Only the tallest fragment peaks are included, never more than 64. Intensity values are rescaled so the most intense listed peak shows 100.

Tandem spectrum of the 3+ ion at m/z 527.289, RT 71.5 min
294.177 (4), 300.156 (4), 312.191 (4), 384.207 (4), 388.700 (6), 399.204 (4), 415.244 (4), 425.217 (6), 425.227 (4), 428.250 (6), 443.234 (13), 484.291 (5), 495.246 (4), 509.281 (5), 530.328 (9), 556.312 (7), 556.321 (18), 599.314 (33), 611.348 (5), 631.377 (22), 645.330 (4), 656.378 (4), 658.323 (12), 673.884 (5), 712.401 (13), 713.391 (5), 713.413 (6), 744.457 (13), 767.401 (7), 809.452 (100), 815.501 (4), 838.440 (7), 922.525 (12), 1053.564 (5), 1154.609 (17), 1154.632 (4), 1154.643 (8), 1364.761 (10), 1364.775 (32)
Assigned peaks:
- y5^2, 300.156
- int(PIT), 312.191
- int(PITM), 443.234
- y4, 484.291
- b6-H2O, 509.281
- int(PITML), 556.312
- y5, 599.314
- b7, 658.323
- y12-H2O^2, 673.884
- y6, 712.401
- y7, 809.452
- y8, 922.525
- y9, 1053.564
- y10, 1154.632
- y12, 1364.761
Candidate sequences:
1. SGAPITMLPLDVTHK (high, 99%)
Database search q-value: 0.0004
Observed mass: 1578.845 Da
Residues the ladder does not order: S1-A3, P4-I5, V12-K15
Apparently also in the isolation window: GKLEPNQAITELLR [z=3] - b4 428.250, y4 530.328, y5 631.377, y6 744.457, b7 767.401, y7 815.501, b8 838.440

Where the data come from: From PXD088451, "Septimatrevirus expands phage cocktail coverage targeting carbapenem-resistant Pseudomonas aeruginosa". Cleavage enzyme: trypsin. Instrument | timsTOF HT.